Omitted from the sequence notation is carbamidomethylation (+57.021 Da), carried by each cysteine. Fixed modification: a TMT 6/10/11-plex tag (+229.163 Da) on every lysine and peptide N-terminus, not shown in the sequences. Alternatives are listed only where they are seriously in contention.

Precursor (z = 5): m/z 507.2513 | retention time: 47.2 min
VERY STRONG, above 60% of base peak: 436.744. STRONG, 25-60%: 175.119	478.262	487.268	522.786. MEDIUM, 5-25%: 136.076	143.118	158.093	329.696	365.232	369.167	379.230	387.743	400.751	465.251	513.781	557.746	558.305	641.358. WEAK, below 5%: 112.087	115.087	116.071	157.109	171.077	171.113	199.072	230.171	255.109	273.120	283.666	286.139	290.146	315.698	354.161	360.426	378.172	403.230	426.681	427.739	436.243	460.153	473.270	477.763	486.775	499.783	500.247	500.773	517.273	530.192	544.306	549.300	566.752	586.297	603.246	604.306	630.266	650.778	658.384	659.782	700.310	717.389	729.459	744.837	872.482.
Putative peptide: RGTGGVDTAAVADVYDISNIDR plus a calcium ion in place of two protons (+37.947 Da), site not determined
Certainty: strong
From protein: Creatine kinase S-type, mitochondrial (Ckmt2, Q6P8J7)
Taxon: Mus musculus
Neutral mass: 2531.220 Da
Annotated peaks:
y1 +R 175.119
y2 +D 290.146
y3 +I 403.230
y4 +N 517.273
y5 +S 604.306
y6 +I 717.389
y9++ +VYD(ca) 566.752
y11++ +AD 659.782
y13++ +AV 744.837
b5 658.384
b5++ 329.696
b6++ +V 379.230
b7 +D 872.482
b7++ 436.744
b8++ +T 487.268
b9++ +A 522.786
b10++ +A 558.305
y1-H2O 157.109
y1-NH3 158.093
y2-NH3 273.120
y4-NH3 500.247
y5-H2O 586.297
y7-H2O++ 426.681
y9-H2O++ 557.746
y11-H2O++ 650.778
y12-H2O++ 700.310
b5-NH3 641.358
b7-H2O++ 427.739
b8-H2O++ 478.262
b9-H2O++ 513.781
b10-H2O++ 549.300
internal-AV-CO 143.118
internal-AV 171.113
internal-VAD 286.139
imm. R-NH3 112.087
imm. Y 136.076
tag ion 230.171

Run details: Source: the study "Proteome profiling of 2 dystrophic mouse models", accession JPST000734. The sample was taken from Mus musculus. The peptides result from digestion with trypsin. Instrument: Q Exactive (fragmentation by HCD).